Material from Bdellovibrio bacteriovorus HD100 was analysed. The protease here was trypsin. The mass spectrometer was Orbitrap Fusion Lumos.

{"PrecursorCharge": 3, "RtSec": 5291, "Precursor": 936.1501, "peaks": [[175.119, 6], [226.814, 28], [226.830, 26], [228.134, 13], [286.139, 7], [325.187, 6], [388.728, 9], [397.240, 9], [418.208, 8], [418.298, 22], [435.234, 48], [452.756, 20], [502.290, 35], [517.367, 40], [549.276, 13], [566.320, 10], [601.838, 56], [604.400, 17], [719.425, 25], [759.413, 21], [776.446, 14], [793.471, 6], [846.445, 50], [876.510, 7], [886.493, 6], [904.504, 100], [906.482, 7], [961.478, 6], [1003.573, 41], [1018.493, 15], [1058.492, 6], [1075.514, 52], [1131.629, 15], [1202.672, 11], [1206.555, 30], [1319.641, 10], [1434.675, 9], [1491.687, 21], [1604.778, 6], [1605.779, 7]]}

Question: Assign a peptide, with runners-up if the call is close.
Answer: [TMTpro]-IVSDGQVQALGDLMGGDSPLNPYR
Conf.: 0.99
Lower-ranked matches: n/a

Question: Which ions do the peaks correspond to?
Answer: 175.119: y1, 228.134: int(QV), 286.139: int(LGD), 325.187: int(PLN), 418.208: y3-17, 418.298: b1, 435.234: y3, 517.367: b2, 549.276: y4, 604.400: b3, 719.425: b4, 759.413: y6, 776.446: b5, 846.445: y7, 876.510: a6, 886.493: b6-18, 904.504: b6, 961.478: y8, 1003.573: b7, 1018.493: y9, 1058.492: y10-17, 1075.514: y10, 1131.629: b8, 1202.672: b9, 1206.555: y11, 1319.641: y12, 1434.675: y13, 1491.687: y14, 1604.778: y15, 1605.779: y15 isotope

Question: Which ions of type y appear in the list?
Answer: y1, y3, y4, y6, y7, y8, y9, y10, y11, y12, y13, y14 and y15.

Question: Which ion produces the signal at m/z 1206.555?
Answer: Peak m/z 1206.555 -> y11: the last 11 residues (MGGDSPLNPYR), charge 1+.

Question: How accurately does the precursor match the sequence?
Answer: The theoretical m/z is 936.1503, which gives an error of -0.3 ppm.